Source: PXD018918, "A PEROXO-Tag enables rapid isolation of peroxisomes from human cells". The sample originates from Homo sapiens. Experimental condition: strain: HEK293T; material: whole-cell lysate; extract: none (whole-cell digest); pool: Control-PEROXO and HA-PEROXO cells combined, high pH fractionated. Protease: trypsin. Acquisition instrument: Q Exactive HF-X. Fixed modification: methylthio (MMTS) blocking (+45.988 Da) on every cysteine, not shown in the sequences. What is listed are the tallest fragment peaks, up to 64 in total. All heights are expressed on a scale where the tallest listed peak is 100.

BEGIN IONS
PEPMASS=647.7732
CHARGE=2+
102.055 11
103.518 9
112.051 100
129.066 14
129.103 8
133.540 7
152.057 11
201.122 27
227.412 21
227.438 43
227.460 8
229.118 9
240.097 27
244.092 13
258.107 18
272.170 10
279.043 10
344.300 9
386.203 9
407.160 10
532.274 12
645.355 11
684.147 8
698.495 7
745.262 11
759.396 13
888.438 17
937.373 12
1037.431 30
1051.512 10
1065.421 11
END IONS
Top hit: EQCENLQQEK
How sure: near certain
Modifications: only the fixed ones | Elemental formula: C50H83N15O21S2 | Calculated monoisotopic mass: 1293.5329 Da | Intensity explained: 33% | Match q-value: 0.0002 | Source protein: GRIP and coiled-coil domain-containing protein 2 (GCC2, Q8IWJ2) | Species: Homo sapiens
Fragment matches: y4 = 532.274; y5 = 645.355; y6 = 759.396; y7 = 888.438; y8 = 1037.431; b2 = 258.107; y1-18 = 129.103; y3-18 = 386.203; b2-18 = 240.097; b6-18 = 745.262; a1 = 102.055